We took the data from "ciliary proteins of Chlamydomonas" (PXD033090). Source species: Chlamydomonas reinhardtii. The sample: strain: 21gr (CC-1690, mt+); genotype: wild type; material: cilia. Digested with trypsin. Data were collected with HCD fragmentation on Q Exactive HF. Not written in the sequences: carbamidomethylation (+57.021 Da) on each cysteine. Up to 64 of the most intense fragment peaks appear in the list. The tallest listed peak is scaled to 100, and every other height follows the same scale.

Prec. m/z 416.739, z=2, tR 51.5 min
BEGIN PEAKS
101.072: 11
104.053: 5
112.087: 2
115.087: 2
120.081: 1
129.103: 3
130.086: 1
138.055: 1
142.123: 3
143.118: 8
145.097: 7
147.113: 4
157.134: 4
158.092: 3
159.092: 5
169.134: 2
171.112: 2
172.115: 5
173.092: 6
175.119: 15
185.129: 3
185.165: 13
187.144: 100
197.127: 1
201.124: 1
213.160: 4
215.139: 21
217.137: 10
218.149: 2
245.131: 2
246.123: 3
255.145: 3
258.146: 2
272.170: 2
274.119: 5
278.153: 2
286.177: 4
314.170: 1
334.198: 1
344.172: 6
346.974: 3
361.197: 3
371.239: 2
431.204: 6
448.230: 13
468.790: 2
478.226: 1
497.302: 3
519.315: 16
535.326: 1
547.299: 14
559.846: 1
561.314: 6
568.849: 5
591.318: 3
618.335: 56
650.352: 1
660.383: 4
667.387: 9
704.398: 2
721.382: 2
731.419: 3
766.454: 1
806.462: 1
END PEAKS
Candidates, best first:
  TLAVSWR - high, 99%
Modified residues: none
Calculated mass: 831.4603 Da
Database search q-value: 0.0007
Order not fixed by the main ion series: none
Ion assignments:
BEGIN PEAKS
101.072: 11 ?
104.053: 5 ?
112.087: 2 immonium R-NH3
115.087: 2 ?
120.081: 1 ?
129.103: 3 ?
130.086: 1 ?
138.055: 1 ?
142.123: 3 ?
143.118: 8 internal AV-CO
145.097: 7 ?
147.113: 4 ?
157.134: 4 internal LA-CO
158.092: 3 y(1)-NH3+
159.092: 5 immonium W
169.134: 2 ?
171.112: 2 internal AV
172.115: 5 ?
173.092: 6 ?
175.119: 15 y(1)+
185.129: 3 internal LA
185.165: 13 ?
187.144: 100 a(2)+
197.127: 1 b(2)-H2O+
201.124: 1 ?
213.160: 4 ?
215.139: 21 b(2)+
217.137: 10 ?
218.149: 2 ?
245.131: 2 ?
246.123: 3 internal SW-CO
255.145: 3 ?
258.146: 2 internal AVS
272.170: 2 ?
274.119: 5 internal SW
278.153: 2 ?
286.177: 4 b(3)+
314.170: 1 ?
334.198: 1 ?
344.172: 6 y(2)-NH3+
346.974: 3 ?
361.197: 3 y(2)+
371.239: 2 ?
431.204: 6 y(3)-NH3+
448.230: 13 y(3)+
468.790: 2 ?
478.226: 1 ?
497.302: 3 ?
519.315: 16 ?
535.326: 1 ?
547.299: 14 y(4)+
559.846: 1 ?
561.314: 6 ?
568.849: 5 ?
591.318: 3 ?
618.335: 56 y(5)+
650.352: 1 ?
660.383: 4 ?
667.387: 9 ?
704.398: 2 ?
721.382: 2 ?
731.419: 3 y(6)+
766.454: 1 ?
806.462: 1 ?
END PEAKS